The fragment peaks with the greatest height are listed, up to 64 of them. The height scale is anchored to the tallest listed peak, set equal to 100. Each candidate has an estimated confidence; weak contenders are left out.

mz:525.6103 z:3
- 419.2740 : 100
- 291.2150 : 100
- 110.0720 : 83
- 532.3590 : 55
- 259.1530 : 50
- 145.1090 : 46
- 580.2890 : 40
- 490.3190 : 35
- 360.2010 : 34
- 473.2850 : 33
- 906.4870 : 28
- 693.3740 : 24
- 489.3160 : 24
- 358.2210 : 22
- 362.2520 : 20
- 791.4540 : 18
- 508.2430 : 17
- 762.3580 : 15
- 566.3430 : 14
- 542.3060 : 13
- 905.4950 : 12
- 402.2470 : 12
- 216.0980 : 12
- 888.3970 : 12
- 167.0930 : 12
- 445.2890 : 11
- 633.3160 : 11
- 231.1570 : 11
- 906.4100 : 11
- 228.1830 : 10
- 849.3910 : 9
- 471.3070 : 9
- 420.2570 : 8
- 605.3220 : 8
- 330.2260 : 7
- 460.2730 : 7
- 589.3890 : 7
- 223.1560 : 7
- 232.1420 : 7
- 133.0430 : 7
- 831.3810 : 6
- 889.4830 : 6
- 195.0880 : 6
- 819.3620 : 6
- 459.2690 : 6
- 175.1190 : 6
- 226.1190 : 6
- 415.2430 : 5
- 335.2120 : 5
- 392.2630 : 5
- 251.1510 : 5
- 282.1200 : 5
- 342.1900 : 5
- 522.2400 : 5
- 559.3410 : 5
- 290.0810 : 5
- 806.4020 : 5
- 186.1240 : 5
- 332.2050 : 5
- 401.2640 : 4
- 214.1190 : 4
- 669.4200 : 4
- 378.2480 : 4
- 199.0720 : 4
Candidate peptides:
#1 [+144.1021]-SQLC[+57.0215]ESGHLGAK[+144.1021] (prob. 99%)
Share of listed intensity explained: 60%
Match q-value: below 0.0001
Source protein: KUNITZ5 (Spint5, Q32ZM2)
Protein positions: 34-45
Organism: Mus musculus
Neutral mass: 1573.809 Da
Interpreted peaks: 419.2740 y3, 291.2150 y1, 110.0720 imm(H), 532.3590 y4, 145.1090 whole tag, 360.2010 b2, 473.2850 b3, 362.2520 y2, 762.3580 b5, 402.2470 y3-17, 888.3970 b7-18, 167.0930 int GH-28, 445.2890 a3, 633.3160 b4, 906.4100 b7, 849.3910 b6, 605.3220 a4, 223.1560 int HL-28, 232.1420 b1, 133.0430 imm(C(cam)), 831.3810 b6-18, 195.0880 int GH, 335.2120 y5^2, 251.1510 int HL, 282.1200 int SGH, 342.1900 b2-18, 522.2400 b8^2, 290.0810 int C[+57.0215]E, 332.2050 a2, 401.2640 y3-18, 669.4200 y5

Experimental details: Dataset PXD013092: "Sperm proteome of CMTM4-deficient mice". The sample was taken from Mus musculus. Conditions of this sample: material: sperm; itraq mix: Cmtm4 knockout and wild type. The digesting enzyme was trypsin. Measured on Q Exactive.